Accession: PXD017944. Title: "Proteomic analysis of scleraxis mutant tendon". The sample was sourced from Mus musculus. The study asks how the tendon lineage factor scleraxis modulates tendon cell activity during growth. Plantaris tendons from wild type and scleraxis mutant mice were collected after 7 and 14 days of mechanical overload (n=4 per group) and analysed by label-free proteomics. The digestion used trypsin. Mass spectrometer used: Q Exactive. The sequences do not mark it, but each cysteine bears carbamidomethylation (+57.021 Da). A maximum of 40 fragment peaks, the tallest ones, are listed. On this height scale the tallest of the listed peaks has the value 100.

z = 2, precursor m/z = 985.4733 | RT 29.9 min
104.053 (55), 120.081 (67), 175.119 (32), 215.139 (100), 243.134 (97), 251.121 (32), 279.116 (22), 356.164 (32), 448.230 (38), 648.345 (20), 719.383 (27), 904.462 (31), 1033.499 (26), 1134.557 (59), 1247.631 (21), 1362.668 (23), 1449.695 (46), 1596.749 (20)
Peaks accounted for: 175.119: y1, 448.230: y3, 648.345: y5, 719.383: y6, 904.462: y8, 1033.499: y9, 1134.557: y10, 1247.631: y11, 1362.668: y12, 1449.695: y13, 1596.749: y14, 243.134: b2, 356.164: b3-H2O, 215.139: a2, 251.121: int MF-CO, 279.116: int MF, 104.053: imm. M, 120.081: imm. F
Interpretation: EIMFSDITENAATVSWR (prob. 99%)
Mods: none
Molecular formula: C86H132N22O29S
Calculated mass: 1968.9251 Da
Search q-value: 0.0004
Protein: Tenascin (Tnc, Q80YX1)
Precursor neutral mass: 1968.932 Da